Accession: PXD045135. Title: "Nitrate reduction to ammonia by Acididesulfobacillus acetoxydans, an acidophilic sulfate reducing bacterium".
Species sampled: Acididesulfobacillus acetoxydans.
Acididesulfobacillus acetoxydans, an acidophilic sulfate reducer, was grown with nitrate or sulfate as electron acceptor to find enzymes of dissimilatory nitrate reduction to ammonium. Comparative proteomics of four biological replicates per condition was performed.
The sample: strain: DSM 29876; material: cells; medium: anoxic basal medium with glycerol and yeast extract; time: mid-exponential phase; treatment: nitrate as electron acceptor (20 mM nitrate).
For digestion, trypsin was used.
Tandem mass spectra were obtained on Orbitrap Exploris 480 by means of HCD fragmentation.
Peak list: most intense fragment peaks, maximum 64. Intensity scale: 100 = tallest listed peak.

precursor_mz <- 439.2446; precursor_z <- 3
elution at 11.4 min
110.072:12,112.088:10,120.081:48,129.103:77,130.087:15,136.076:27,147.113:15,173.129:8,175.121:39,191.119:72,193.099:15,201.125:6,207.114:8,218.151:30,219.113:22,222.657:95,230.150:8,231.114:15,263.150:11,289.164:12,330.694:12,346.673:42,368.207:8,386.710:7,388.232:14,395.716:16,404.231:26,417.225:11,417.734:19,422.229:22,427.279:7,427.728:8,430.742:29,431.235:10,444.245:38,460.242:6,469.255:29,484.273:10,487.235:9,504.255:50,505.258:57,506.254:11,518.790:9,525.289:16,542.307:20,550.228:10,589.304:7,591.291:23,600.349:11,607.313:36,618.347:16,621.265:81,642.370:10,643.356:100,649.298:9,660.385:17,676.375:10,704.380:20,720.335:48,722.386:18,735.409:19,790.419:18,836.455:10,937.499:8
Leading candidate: GYKLDTIHAAAR - 90%
Calculated monoisotopic mass: 1314.7044 Da
Precursor error: +5.7 ppm
Intensity explained: 13%
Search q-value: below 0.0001
From protein: NADPH-dependent FMN reductase (DEACI_0881, A0A8S0W6Y0)
Location: 165-176
Organism: Acididesulfobacillus acetoxydans
Observed mass: 1314.712 Da
Residues whose order the peaks leave open: G1-K3, D5-I7
Ion assignments: 175.121 y1, 388.232 y4, 525.289 y5, 263.150 y5^2, 427.728 y8^2, 484.273 y9^2, 722.386 y7-NH3, 836.455 y8-H2O, 193.099 a2, 110.072 imm H, 112.088 imm R-NH3, 136.076 imm Y
Probable co-eluting peptide: AYRDDVVTTKYPEAK/4 at m/z 439.73, with 147.113 y1, 218.151 y2, 444.245 y4, 607.313 y5, 621.265 b5, 720.335 b6, 735.409 y6, 937.499 y8